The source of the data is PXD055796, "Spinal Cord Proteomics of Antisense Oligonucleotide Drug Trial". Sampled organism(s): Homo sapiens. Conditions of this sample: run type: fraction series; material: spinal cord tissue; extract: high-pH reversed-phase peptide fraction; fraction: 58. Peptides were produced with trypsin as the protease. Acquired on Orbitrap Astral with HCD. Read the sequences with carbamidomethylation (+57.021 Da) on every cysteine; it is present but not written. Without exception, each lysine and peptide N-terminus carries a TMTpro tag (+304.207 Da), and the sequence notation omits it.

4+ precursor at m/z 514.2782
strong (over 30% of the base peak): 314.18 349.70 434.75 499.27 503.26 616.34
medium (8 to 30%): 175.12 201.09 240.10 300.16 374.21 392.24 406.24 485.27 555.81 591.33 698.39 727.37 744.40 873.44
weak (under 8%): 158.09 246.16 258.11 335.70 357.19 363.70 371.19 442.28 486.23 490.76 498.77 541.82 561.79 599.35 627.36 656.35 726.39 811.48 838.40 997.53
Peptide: HGQALGELAEQLEQAR
Posterior probability: 0.99
Modified residues: only the fixed ones; Chemical formula: C81[13C]7H145N25[15N]2O29; Error: -2.0 ppm; Protein: Myosin-14 (MYH14, Q7Z406); Taxon: Homo sapiens; Neutral mass: 2053.084 Da
Matched peaks: y1+ (175.12); y2+ (246.16); y3+ (374.21); y4+ (503.26); y5+ (616.34); y6+ (744.40); y7+ (873.44); b1+ (442.28); b3+ (627.36); b3++ (314.18); b4+ (698.39); b4++ (349.70); b5+ (811.48); b5++ (406.24); b6++ (434.75); b7+ (997.53); b7++ (499.27); b8++ (555.81); b9++ (591.33); y1-NH3+ (158.09); y3-NH3+ (357.19); y4-NH3+ (486.23); y5-NH3++ (300.16); y6-H2O+ (726.39); y6-NH3+ (727.37); y6-H2O++ (363.70); b7-NH3++ (490.76); a3+ (599.35); internal AE (201.09); internal EQ-H2O (240.10); internal EQ (258.11); internal EQL (371.19)